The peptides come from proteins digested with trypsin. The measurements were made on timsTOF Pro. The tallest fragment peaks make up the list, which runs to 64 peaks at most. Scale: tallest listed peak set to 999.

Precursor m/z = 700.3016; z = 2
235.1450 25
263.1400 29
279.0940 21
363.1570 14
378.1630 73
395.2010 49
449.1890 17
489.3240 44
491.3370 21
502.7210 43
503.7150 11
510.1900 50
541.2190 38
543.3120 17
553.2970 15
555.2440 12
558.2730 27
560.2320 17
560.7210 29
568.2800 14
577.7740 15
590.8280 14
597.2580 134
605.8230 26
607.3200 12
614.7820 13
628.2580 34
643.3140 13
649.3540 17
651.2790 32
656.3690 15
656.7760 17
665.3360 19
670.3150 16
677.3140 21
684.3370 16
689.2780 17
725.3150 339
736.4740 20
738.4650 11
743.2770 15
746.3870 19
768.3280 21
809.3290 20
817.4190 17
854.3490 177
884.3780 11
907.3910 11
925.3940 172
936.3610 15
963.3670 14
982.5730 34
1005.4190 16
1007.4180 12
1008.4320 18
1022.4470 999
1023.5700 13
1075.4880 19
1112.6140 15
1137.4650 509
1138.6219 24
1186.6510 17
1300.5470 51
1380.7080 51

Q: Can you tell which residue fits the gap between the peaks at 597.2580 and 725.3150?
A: The spacing of 128.0570 matches glutamine (Q), whose residue mass is 128.0586.

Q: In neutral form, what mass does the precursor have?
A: The m/z less the proton mass (1.00728), all multiplied by 2, is 1398.589 Da.

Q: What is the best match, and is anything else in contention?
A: VYDPAEQSDGYR
ID confidence: 99%

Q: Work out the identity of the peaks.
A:
- y9, 1022.4470
- y10, 1137.4650
- y6, 725.3150
- y8, 925.3940
- y5, 597.2580
- b3, 378.1630
- y3, 395.2010
- y9-H2O^2+, 502.7210
- b2, 263.1400
- y10-NH3^2+, 560.7210
- a2, 235.1450
- YD internal, 279.0940
- y10-H2O^2+, 560.2320
- y8-H2O, 907.3910

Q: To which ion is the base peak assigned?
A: The identity of the m/z 1022.4470 peak is y9: the last 9 residues (PAEQSDGYR), charge 1+.

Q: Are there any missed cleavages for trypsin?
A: None were missed.

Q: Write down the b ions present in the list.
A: b2 and b3.

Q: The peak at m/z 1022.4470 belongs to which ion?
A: The ion at m/z 1022.4470 is y9, corresponding to the last 9 residues (PAEQSDGYR), charge 1+.